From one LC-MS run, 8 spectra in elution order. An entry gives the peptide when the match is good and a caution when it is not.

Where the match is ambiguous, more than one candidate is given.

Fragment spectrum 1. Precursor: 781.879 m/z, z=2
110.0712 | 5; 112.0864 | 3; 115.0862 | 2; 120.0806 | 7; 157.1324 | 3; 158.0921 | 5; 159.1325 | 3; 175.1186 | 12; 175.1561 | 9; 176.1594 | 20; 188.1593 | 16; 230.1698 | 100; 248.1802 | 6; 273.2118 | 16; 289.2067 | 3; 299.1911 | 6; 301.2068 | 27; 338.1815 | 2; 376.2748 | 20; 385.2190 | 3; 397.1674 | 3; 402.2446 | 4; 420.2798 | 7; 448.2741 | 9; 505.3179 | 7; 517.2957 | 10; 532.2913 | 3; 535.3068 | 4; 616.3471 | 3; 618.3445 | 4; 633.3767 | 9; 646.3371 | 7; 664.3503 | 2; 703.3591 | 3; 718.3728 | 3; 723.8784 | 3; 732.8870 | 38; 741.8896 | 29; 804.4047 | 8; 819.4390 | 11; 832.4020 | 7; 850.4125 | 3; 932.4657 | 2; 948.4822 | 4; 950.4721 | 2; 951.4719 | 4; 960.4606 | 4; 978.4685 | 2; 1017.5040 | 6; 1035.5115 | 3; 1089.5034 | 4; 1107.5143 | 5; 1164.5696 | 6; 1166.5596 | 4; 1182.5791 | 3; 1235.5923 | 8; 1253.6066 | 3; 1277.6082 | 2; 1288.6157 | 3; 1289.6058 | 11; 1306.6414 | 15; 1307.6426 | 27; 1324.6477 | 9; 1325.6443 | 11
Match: (tmt)-AFS(ph)EGEQEK(tmt) (secure)
Chemical formula: C59[13C]8H106N13[15N]2O25P
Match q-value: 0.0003
Order taken from the database: G5-E6
Fragment ions:
tag ion 230.1698
parent-H3PO4(2+) 732.8870
b1 301.2068
y1 376.2748
a1 273.2118
y5 819.4390
b3-H3PO4 517.2957
y3 633.3767
b2 448.2741
a2 420.2798
b4-H3PO4 646.3371
y2 505.3179
b6-H3PO4 832.4020
immonium F 120.0806
y8-H3PO4 1164.5696
y7-H3PO4 1017.5040
b7-H3PO4 960.4606
b8-H3PO4 1089.5034
y6 948.4822
b5-H3PO4 703.3591
y3-NH3 616.3471

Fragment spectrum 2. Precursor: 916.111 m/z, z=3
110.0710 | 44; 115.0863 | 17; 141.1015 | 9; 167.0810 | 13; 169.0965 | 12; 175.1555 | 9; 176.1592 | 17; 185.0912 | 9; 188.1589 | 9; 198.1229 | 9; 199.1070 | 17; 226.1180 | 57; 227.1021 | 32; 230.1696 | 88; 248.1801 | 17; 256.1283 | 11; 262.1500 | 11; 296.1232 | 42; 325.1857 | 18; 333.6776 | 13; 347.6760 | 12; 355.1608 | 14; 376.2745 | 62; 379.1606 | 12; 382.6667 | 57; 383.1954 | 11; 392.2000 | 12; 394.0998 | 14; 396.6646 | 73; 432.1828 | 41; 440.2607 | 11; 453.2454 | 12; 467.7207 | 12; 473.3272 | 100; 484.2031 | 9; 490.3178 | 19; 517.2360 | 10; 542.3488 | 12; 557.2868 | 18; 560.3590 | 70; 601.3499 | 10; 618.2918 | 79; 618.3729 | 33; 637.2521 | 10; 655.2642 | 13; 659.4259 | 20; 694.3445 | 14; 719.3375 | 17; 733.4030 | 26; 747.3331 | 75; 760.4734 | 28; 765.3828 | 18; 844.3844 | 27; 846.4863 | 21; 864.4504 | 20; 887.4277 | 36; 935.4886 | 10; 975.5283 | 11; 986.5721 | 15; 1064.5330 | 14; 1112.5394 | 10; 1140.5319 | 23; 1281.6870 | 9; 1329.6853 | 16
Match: (tmt)-S(ph)GGSGHAVAEPASPEQELDQNK(tmt) (uncertain) or (tmt)-SGGS(ph)GHAVAEPASPEQELDQNK(tmt) (uncertain)
The peaks do not settle the modification site.
Fragment ions (first sequence):
tag ion 230.1696
b6(2+) 396.6646
y1 376.2745
immonium H 110.0710
b7(2+) 432.1828
y3 618.3729
y4 733.4030
y5 846.4863
b8-H3PO4 864.4504
y2 490.3178
b5-H3PO4 557.2868
b7-H3PO4 765.3828
y9 1329.6853
b6-H3PO4 694.3445
b10-H3PO4 1064.5330
internal PEQ 355.1608
b5 655.2642
b6-H3PO4(2+) 347.6760
internal PAS 256.1283
b7-H3PO4(2+) 383.1954
y6 975.5283
b9(2+) 517.2360
y3-NH3 601.3499
b9-H3PO4 935.4886
b5-H2O 637.2521
internal PEQE 484.2031

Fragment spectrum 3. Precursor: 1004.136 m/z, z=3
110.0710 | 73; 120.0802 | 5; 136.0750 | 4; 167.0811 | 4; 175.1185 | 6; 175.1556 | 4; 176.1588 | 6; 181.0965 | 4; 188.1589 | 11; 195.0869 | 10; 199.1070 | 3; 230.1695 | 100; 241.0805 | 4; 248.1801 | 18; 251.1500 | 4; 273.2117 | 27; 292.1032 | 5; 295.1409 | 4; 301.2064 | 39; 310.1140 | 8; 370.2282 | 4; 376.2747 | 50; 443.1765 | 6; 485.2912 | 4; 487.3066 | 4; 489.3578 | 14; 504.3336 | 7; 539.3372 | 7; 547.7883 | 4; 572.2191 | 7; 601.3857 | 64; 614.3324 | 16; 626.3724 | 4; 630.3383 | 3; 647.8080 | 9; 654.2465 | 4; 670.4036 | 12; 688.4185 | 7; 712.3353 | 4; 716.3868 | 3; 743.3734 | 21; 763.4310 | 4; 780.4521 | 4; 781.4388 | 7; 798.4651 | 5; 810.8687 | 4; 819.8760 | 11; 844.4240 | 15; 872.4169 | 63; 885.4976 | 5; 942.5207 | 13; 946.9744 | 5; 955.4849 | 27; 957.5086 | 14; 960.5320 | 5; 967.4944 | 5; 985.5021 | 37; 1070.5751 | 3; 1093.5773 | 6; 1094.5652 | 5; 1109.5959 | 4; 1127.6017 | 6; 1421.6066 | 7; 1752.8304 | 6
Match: (tmt)-APSEEELHGDQTDFGQGS(ph)QSPQK(tmt) (uncertain) or (tmt)-APSEEELHGDQTDFGQGSQS(ph)PQK(tmt) (uncertain)
The peaks do not settle the modification site.
Fragment ions (first sequence):
tag ion 230.1695
immonium H 110.0710
y3 601.3857
b6 872.4169
y1 376.2747
b1 301.2064
b7 985.5021
a1 273.2117
b5 743.3734
b4 614.3324
a6 844.4240
a7 957.5086
y7-H3PO4 942.5207
y4-H2O 670.4036
b13(2+) 819.8760
internal HG 195.0869
b10(2+) 647.8080
internal HGD 310.1140
internal PSEEE 572.2191
y4 688.4185
y2 504.3336
y9-H3PO4 1127.6017
internal PSEE 443.1765
y5-H2O 798.4651
y6-H3PO4 885.4976
immonium F 120.0802
b7-H2O 967.4944
b3 485.2912
internal LH 251.1500
y2-NH3 487.3066
b13-H2O(2+) 810.8687
y8-H3PO4 1070.5751

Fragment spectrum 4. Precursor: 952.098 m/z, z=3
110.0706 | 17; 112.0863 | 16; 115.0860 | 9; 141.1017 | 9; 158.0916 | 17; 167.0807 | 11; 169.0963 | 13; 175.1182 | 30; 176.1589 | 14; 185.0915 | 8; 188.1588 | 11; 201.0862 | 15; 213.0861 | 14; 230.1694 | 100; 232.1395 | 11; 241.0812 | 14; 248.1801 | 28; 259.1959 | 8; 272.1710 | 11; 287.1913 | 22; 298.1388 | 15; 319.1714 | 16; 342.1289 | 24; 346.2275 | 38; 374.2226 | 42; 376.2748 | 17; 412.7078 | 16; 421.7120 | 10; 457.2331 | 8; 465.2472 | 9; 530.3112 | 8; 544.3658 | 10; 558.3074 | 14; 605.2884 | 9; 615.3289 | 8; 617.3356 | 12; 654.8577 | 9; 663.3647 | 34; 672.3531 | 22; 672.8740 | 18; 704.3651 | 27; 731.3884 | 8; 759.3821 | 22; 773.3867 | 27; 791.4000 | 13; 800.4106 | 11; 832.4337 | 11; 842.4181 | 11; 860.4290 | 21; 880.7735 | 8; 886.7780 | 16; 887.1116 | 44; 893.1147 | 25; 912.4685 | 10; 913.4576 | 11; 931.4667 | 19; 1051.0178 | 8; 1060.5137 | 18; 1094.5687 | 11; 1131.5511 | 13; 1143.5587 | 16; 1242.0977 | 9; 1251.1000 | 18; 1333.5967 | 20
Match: (tmt)-GSPSGGSTAEASDTLS(ph)IRS(ph)SGQLSGR (favoured) or (tmt)-GSPSGGSTAEASDTLS(ph)IRSS(ph)GQLSGR (outside chance) or (tmt)-GSPSGGSTAEASDT(ph)LSIRS(ph)SGQLSGR (outside chance)
The peaks do not settle the modification site.
Fragment ions (first sequence):
tag ion 230.1694
b2 374.2226
a2 346.2275
y1 175.1182
y7 704.3651
y8-H3PO4 773.3867
b1 287.1913
b7 759.3821
b6 672.3531
b8 860.4290
b13 1333.5967
b9 931.4667
b10 1060.5137
y1-NH3 158.0916
immonium R-NH3 112.0863
y3 319.1714
internal AE 201.0862
b4 558.3074
b11 1131.5511
y6 617.3356
b9-H2O 913.4576
b8-H2O 842.4181
a8 832.4337
y2 232.1395
internal SP-H2O 167.0807
y11-H3PO4(2+) 605.2884
y9-H3PO4(2+) 465.2472
a1 259.1959
a7 731.3884
a4 530.3112
internal SP 185.0915
b5 615.3289

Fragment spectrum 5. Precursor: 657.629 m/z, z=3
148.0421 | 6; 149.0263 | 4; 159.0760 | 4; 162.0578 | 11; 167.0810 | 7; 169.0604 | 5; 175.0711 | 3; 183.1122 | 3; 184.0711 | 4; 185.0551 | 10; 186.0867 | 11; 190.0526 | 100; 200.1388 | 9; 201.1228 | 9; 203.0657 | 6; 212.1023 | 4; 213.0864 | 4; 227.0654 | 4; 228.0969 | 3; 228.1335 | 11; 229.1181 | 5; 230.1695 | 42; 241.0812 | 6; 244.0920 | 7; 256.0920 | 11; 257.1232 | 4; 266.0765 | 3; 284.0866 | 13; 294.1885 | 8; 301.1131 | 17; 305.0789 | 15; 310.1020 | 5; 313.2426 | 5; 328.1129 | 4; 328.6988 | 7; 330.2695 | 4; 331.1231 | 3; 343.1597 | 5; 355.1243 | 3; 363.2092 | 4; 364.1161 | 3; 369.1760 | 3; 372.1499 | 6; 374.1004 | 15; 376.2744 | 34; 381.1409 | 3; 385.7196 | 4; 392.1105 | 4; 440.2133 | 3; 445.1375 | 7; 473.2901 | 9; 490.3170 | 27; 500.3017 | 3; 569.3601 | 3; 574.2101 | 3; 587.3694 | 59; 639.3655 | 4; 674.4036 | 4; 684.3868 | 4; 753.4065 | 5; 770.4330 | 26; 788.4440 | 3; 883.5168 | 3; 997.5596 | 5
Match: (ac)-M(ox)DSAGQDINLNS(ph)PNK(tmt) (secure)
Chemical formula: C74[13C]4H129N21[15N]O33PS
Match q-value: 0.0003
Order taken from the database: A4-S12
Fragment ions:
b1 190.0526
y3 587.3694
tag ion 230.1695
y1 376.2744
y2 490.3170
y5-H3PO4 770.4330
internal GQD 301.1131
b3-H2O 374.1004
b2 305.0789
a1 162.0578
internal GQ 186.0867
internal IN 228.1335
internal DS-H2O 185.0551
internal DI-CO 201.1228
y2-NH3 473.2901
internal IN-CO 200.1388
y3(2+) 294.1885
internal QD 244.0920
b4-H2O 445.1375
y4-H3PO4(2+) 328.6988
internal AGQD 372.1499
b2-CH4SO 241.0812
internal DS 203.0657
y7-H3PO4 997.5596
internal DI 229.1181
internal DIN 343.1597
b3 392.1105
internal AGQ 257.1232
internal PN 212.1023
b3-CH4SO 328.1129
y5-H3PO4(2+) 385.7196
internal SA 159.0760
internal DSAG 331.1231
y4-NH3(2+) 369.1760
y6-H3PO4 883.5168
internal DS-CO 175.0711
a3 364.1161
y3-H2O 569.3601

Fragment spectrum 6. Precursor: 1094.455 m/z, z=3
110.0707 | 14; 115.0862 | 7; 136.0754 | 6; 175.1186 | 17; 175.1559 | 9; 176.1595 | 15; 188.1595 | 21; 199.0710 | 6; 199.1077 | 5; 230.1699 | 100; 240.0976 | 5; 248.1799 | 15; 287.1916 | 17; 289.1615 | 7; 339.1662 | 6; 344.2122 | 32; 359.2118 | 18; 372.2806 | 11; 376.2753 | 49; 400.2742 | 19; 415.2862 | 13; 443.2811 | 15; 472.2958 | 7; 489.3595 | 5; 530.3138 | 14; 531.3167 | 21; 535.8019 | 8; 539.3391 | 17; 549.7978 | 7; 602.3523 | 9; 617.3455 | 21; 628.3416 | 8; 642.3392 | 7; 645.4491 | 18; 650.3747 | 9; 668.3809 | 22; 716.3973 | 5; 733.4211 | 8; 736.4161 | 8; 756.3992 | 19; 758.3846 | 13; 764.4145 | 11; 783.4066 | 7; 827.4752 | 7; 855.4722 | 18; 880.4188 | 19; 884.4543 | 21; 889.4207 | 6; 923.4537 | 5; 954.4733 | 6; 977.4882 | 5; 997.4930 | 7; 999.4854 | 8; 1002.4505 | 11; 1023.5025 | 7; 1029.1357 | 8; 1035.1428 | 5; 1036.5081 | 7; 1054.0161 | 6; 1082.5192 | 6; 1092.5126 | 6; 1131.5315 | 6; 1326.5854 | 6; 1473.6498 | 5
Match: (tmt)-GLMAGGRPEGQYS(ph)EDEDT(ph)DTDEYK(tmt) (secure)
Chemical formula: C125[13C]8H205N31[15N]2O57P2S
Order taken from the database: R7-E9, G10-Q11, Y12-T18
Fragment ions:
tag ion 230.1699
y1 376.2753
y3 668.3809
y5 884.4543
b3 531.3167
b15-H3PO4(2+) 880.4188
b2 400.2742
b7-NH3 855.4722
y2 539.3391
b1 287.1916
b13-H3PO4(2+) 758.3846
a2 372.2806
b17-H3PO4(2+) 1002.4505
y3-H2O 650.3747
b4 602.3523
y6 999.4854
b11(2+) 642.3392
b9(2+) 549.7978
y4 783.4066
y9-H3PO4 1326.5854
y7-H3PO4 1082.5192
immonium Y 136.0754
b6 716.3973

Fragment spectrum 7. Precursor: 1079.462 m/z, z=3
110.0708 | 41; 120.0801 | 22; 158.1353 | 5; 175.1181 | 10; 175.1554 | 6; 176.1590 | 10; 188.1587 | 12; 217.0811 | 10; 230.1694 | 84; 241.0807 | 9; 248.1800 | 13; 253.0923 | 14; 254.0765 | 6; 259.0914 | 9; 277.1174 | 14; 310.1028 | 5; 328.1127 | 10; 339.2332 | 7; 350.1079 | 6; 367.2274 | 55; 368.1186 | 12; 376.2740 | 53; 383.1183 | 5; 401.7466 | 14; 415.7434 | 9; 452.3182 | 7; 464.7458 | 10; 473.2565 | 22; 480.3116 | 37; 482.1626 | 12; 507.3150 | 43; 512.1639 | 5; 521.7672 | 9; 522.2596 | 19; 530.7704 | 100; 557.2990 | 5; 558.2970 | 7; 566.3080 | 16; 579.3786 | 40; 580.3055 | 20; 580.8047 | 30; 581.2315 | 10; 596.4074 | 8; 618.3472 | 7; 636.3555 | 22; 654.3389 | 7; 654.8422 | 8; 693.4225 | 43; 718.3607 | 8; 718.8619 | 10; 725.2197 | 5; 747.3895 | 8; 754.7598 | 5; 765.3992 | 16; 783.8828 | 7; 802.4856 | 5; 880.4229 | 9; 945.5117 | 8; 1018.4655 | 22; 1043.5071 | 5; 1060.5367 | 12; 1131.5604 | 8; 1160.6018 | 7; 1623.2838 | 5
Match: (tmt)-HIVNHDDVFEESEELS(ph)S(ph)DEEMK(tmt) (uncertain) or (tmt)-HIVNHDDVFEES(ph)EELS(ph)SDEEMK(tmt) (outside chance) or (tmt)-HIVNHDDVFEES(ph)EELSS(ph)DEEMK(tmt) (outside chance)
The peaks do not settle the modification site.
Fragment ions (first sequence):
b7(2+) 530.7704
tag ion 230.1694
b1 367.2274
y1 376.2740
b4 693.4225
y2 507.3150
immonium H 110.0708
b3 579.3786
b2 480.3116
y3 636.3555
b6(2+) 473.2565
immonium F 120.0801
b8(2+) 580.3055
b7-NH3(2+) 522.2596
y4 765.3992
internal FE 277.1174
internal HD 253.0923
b7 1060.5367
internal NHDD 482.1626
internal HDD 368.1186
b6-NH3(2+) 464.7458
b10(2+) 13C 718.8619
internal ES 217.0811
y5 880.4229
internal EE 259.0914
b5(2+) 415.7434
b7-H2O(2+) 521.7672
internal EE-H2O 241.0807
b10(2+) 718.3607
y4-H2O 747.3895
b6 945.5117
a2 452.3182
y3-H2O 618.3472
a1 339.2332
b7-NH3 1043.5071

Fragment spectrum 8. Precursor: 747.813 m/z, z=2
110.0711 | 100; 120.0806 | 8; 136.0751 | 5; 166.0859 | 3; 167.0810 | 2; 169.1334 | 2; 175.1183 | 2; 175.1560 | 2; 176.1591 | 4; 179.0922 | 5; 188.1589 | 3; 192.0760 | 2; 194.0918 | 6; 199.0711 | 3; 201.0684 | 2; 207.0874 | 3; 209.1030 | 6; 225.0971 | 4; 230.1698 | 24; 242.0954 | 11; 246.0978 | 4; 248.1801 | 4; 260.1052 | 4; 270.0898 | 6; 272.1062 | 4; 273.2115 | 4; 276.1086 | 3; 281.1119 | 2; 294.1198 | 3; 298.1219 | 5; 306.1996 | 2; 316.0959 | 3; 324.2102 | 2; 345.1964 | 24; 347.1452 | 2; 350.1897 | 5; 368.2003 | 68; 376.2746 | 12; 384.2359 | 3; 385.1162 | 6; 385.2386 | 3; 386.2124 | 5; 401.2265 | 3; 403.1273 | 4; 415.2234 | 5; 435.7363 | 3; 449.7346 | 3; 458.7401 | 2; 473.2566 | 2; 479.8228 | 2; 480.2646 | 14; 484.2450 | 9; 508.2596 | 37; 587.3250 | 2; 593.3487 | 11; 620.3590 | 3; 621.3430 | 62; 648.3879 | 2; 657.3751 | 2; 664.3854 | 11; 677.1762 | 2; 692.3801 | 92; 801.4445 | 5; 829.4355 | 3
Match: (tmt)-DYLAHS(ph)SMDF (uncertain) or (tmt)-DYLAHSS(ph)MDF (uncertain)
The peaks do not settle the modification site.
Fragment ions (first sequence):
immonium H 110.0711
b4 692.3801
b3 621.3430
b2 508.2596
tag ion 230.1698
b1 345.1964
a2 480.2646
a4 664.3854
a3 593.3487
immonium F 120.0806
internal AH 209.1030
b5(2+) 415.2234
immonium Y 136.0751
a5 801.4445
y1 166.0859
b5 829.4355
b6-H3PO4(2+) 449.7346
y2 281.1119

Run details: Sample species: Homo sapiens. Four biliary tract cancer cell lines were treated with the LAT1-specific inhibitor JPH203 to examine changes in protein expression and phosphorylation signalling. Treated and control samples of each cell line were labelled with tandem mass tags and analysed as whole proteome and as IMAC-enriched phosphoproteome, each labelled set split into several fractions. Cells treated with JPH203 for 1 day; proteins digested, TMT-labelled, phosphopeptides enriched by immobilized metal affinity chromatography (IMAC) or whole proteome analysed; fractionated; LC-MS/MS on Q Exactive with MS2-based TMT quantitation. Recorded for this sample: strain: KKU-213; material: biliary tract cancer cells; extract: IMAC phosphopeptide enrichment. Protease: trypsin. Spectra were acquired on Q Exactive.